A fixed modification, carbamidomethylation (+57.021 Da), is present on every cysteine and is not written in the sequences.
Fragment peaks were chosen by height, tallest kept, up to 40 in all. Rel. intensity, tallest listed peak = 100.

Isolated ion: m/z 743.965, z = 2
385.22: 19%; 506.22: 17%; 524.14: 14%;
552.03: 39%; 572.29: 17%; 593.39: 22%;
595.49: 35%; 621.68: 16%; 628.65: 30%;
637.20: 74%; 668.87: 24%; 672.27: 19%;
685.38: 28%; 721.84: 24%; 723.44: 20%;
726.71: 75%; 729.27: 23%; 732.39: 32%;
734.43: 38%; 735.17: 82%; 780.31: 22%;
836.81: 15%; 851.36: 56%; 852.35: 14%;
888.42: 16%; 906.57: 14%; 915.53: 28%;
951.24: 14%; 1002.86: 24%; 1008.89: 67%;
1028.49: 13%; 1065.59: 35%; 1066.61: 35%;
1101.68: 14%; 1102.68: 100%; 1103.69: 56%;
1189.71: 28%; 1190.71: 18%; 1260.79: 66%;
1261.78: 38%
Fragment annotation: 593.39 (y5) | 906.57 (y8) | 1102.68 (y10) | 552.03 (y10(2+)) | 1189.71 (y11) | 595.49 (y11(2+)) | 1260.79 (y12) | 385.22 (b4) | 735.17 (precursor-H2O(2+)) | 1103.69 (y10 iso1) | 1190.71 (y11 iso1) | 1261.78 (y12 iso1)
Likeliest peptide: ILASPVELALVVMK(+4.03)
ID confidence: 0.60
Measured neutral mass: 1485.915 Da

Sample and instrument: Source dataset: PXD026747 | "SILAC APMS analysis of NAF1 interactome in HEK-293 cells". Organism(s): Homo sapiens. Affinity purification of GFP-tagged H/ACA RNP proteins (NAF1, NHP2, GAR1) from inducible HEK293 cells with SILAC labelling against control cells without the tagged protein. The aim is to map the interactome and the assembly intermediates of box H/ACA RNPs. The sample: strain: Flp-In T-REx 293; material: cells; time: 3 h induction. Proteins were subjected to digestion with trypsin. Instrument = LTQ Orbitrap Elite. Fragment m/z values are accurate only to about 0.5.